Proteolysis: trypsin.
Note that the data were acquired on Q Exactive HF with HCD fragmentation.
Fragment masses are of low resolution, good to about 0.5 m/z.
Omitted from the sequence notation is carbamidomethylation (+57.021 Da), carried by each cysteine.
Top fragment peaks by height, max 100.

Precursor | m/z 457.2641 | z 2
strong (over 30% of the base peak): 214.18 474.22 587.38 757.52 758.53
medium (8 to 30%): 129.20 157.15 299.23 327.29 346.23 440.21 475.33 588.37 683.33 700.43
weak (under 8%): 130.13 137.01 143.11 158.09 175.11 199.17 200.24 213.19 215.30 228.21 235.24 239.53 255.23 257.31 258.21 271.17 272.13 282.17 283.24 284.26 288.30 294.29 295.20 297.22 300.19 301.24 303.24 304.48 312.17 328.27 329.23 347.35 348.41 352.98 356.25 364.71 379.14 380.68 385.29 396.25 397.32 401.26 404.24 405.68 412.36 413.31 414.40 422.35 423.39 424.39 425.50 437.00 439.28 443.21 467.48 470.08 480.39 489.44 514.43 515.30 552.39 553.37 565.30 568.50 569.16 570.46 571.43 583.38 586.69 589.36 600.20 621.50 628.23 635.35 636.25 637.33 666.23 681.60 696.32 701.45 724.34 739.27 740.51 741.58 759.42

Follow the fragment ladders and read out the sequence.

Since the precursor at m/z 457.2641 has charge 2+, its neutral mass is 912.514 Da.

y ions read from the C-terminal end; the starting point is water plus a proton (19.018):
y1 175.11: +156.09 = R
y3 346.23: +171.12 = tentatively G + N, order unknown
y4 474.22: +127.99 = K/Q
y5 587.38: +113.16 = L/I
y6 700.43: +113.05 = L/I
y7 757.52: +57.09 = G
Remaining mass between the last y ion and MH+: 156.00 = tentatively R, or G + V, order unknown

The b-ion series, read from the N-terminus, with a start of 1.007 (one proton):
b(n) 157.15: +156.14 = tentatively R, or G + V, order unknown
b(n) 214.18: +57.03 = G
b(n) 327.29: +113.11 = L/I
b(n) 440.21: +112.92 = L/I

Partial sequence: [156.14]GLL(K/Q)[171.12]R. Mass does not tell L from I, so L stands for either.

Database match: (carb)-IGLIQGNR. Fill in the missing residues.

156.14: (carb)-I, 156.090 by calculation
171.12: GN, 171.064 by calculation
Its calculated mass is 912.514 Da, and the precursor gives 912.514.

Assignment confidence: 0.85
Annotated peaks:
129.20: a1
157.15: b1
175.11: y1
214.18: b2
299.23: a3
327.29: b3
329.23: y3-NH3
346.23: y3
422.35: b4-H2O
440.21: b4
474.22: y4
475.33: y4 isotope
587.38: y5
588.37: y5 isotope
683.33: y6-NH3
700.43: y6
701.45: y6 isotope
757.52: y7
758.53: y7 isotope